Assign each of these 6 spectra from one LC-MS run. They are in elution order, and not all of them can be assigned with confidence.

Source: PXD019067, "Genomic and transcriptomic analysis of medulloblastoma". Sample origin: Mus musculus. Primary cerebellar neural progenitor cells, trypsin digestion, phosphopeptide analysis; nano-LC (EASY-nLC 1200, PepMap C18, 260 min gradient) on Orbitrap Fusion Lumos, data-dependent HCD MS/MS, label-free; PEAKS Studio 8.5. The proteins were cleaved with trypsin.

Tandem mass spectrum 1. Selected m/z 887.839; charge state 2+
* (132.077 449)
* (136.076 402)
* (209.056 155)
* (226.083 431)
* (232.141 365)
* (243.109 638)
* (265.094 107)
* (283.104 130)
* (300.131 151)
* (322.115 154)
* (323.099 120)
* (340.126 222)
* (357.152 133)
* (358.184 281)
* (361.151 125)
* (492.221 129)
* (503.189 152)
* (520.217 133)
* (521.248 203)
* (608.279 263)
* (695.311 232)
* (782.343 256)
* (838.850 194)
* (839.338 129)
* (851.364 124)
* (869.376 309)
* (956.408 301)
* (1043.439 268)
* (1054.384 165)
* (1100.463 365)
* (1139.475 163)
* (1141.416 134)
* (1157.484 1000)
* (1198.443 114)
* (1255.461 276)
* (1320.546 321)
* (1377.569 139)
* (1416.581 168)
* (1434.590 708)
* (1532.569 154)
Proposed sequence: NQGGYGGSSSSSSYGS[Phospho]GR
Probability: 98%
Cleavages seen: 8 of 17
Marked peaks:
232.141	y(2) +GR
1054.384	y(10)
1141.416	y(11) +S
1198.443	y(12) +G
1255.461	y(13) +G
1532.569	y(16) +GGY
243.109	b(2) +NQ
300.131	b(3) +G
357.152	b(4) +G
520.217	b(5) +Y
358.184	y(4)-H3PO4
521.248	y(5)-H3PO4
608.279	y(6)-H3PO4
695.311	y(7)-H3PO4
782.343	y(8)-H3PO4
869.376	y(9)-H3PO4
956.408	y(10)-H3PO4
1043.439	y(11)-H3PO4
1100.463	y(12)-H3PO4
1157.484	y(13)-H3PO4
1320.546	y(14)-H3PO4
1377.569	y(15)-H3PO4
1434.590	y(16)-H3PO4
226.083	b(2)-NH3
283.104	b(3)-NH3
340.126	b(4)-NH3
503.189	b(5)-NH3
492.221	a(5)
838.850	parent-H3PO4++
136.076	imm. Y

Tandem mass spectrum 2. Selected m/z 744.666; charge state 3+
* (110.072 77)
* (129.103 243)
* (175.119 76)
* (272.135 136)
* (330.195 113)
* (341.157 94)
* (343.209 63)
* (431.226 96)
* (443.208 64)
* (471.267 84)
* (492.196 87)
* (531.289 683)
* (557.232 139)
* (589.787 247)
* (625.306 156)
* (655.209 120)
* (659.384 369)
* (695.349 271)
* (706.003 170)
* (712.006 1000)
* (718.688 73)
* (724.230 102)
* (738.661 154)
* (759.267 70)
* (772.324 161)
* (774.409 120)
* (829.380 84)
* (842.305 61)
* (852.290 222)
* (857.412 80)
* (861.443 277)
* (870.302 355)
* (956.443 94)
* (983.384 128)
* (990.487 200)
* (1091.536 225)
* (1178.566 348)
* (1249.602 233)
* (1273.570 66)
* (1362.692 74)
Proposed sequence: RDS[Phospho]SESQLASTESDKPTTGR
Probability: 80%
Other possibilities: RDSS[Phospho]ESQLASTESDKPTTGR (20%)
Species: Mus musculus
Marked peaks under the best match:
175.119	y(1) +R
531.289	y(5)
659.384	y(6) +K
330.195	y(6)++
774.409	y(7) +D
861.443	y(8) +S
431.226	y(8)++
990.487	y(9) +E
1091.536	y(10) +T
1178.566	y(11) +S
589.787	y(11)++
1249.602	y(12) +A
625.306	y(12)++
1362.692	y(13) +L
272.135	b(2) +RD
655.209	b(5) +S[Phospho]SE
870.302	b(7) +SQ
983.384	b(8) +L
492.196	b(8)++
341.157	b(3)-H3PO4
557.232	b(5)-H3PO4
724.230	b(6)-H2O
772.324	b(7)-H3PO4
852.290	b(7)-H2O
443.208	b(8)-H3PO4++
956.443	b(9)-H3PO4
1273.570	b(12)-H3PO4
842.305	a(7)
712.006	parent-H3PO4+++
738.661	parent-H2O+++

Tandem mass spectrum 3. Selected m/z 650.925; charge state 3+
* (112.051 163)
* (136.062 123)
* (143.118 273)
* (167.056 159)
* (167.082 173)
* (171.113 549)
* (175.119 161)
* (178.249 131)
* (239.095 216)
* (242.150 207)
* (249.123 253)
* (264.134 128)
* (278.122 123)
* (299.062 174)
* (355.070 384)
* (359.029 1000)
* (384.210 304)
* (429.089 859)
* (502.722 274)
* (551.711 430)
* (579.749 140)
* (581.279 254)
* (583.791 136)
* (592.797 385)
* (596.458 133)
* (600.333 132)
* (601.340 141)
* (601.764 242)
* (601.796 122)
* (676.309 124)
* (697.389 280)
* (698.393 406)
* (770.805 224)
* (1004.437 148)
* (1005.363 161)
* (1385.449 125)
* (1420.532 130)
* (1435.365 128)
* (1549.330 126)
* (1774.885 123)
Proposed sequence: VAAAAGSGPS[Phospho]PPC[Carbamidomethyl]S[Phospho]PGHDR
Probability: 55%
Other possibilities: VAAAAGS[Phospho]GPSPPC[Carbamidomethyl]S[Phospho]PGHDR (35%)
Species: Mus musculus
Marked peaks under the best match:
175.119	y(1) +R
581.279	y(5)
1005.363	y(8) +PC[Carbamidomethyl]S[Phospho]
551.711	y(9)++ +P
171.113	b(2) +VA
242.150	b(3) +A
1004.437	y(9)-H3PO4
502.722	y(9)-H3PO4++
770.805	y(15)-H3PO4++
143.118	a(2)

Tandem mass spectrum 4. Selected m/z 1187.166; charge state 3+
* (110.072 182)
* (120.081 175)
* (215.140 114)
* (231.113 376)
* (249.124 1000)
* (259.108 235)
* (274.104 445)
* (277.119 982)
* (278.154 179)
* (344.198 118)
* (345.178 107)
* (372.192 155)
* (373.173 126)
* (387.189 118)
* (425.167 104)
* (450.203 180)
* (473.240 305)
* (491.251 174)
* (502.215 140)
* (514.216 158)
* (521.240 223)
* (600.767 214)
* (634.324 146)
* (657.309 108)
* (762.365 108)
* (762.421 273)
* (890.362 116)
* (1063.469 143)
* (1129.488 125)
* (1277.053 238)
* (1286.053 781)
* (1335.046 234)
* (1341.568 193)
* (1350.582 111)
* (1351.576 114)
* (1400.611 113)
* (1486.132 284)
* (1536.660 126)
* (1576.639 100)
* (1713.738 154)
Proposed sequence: EFITGDVEPTDAESAWHS[Phospho]ENEEEDKLAGDMK
Probability: 80%
Other possibilities: EFITGDVEPTDAES[Phospho]AWHSENEEEDKLAGDMK (10%)
Species: Mus musculus
Marked peaks under the best match:
278.154	y(2) +MK
450.203	y(4) +GD
521.240	y(5) +A
634.324	y(6) +L
762.421	y(7) +K
1335.046	y(23)++
277.119	b(2) +EF
491.251	b(4) +IT
762.365	b(7) +GDV
1713.738	y(15)-H3PO4
1129.488	y(20)-H3PO4++
1286.053	y(23)-H3PO4++
1350.582	y(24)-H3PO4++
1486.132	y(27)-H3PO4++
1536.660	y(28)-H3PO4++
1576.639	y(28)-H2O++
259.108	b(2)-H2O
372.192	b(3)-H2O
473.240	b(4)-H2O
249.124	a(2)
215.140	int(IT)
274.104	int(TGD)
373.173	int(EDK)
387.189	int(ITGD)
502.215	int(EEDK)
514.216	int(PTDAE)
110.072	imm. H
120.081	imm. F

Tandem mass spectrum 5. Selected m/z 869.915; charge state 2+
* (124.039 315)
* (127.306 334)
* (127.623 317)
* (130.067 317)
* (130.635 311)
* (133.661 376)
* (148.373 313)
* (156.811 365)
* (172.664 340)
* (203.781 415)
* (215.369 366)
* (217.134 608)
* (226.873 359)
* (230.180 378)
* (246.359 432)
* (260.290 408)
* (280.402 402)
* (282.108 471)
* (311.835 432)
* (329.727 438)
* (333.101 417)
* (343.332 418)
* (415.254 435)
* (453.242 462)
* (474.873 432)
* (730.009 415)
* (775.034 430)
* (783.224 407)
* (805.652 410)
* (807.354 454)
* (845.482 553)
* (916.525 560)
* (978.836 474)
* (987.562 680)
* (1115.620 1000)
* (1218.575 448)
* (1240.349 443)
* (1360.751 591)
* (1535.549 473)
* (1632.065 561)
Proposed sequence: S[Phospho]PDPFGAAAAQSLSLAR
Probability: 90%
Cleavages seen: 4 of 16
Species: Mus musculus
Marked peaks:
845.482	y(8)
916.525	y(9) +A
987.562	y(10) +A
1115.620	y(12) +GA
282.108	b(3)-H3PO4

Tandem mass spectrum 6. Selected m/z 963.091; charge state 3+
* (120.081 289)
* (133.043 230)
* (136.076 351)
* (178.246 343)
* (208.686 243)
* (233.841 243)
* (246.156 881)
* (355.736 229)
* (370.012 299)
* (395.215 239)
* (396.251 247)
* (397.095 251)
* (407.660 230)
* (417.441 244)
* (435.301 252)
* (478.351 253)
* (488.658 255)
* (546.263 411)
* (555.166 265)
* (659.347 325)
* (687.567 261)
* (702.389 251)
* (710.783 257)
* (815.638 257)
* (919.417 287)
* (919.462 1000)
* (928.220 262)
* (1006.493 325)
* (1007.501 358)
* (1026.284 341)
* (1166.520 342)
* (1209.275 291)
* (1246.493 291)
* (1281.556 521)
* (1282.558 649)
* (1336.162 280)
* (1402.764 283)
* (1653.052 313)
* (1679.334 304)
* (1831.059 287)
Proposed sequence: T[Phospho]KSVSSMSEFESLLDC[Carbamidomethyl]SPYLAGGDAR
Probability: 25%
Other possibilities: TKSVS[Phospho]SMSEFESLLDC[Carbamidomethyl]SPYLAGGDAR (15%); TKS[Phospho]VSSMSEFESLLDC[Carbamidomethyl]SPYLAGGDAR (15%); TKSVSS[Phospho]MSEFESLLDC[Carbamidomethyl]SPYLAGGDAR (15%)
Marked peaks under the best match:
246.156	y(2) +AR
546.263	y(6)
659.347	y(7) +L
919.462	y(9) +PY
1006.493	y(10) +S
1166.520	y(11) +C[Carbamidomethyl]
1281.556	y(12) +D
919.417	b(9)-H3PO4
1282.558	b(12)-H3PO4
120.081	imm. F
133.043	imm. C(cam)
136.076	imm. Y
1007.501	y(10) M+1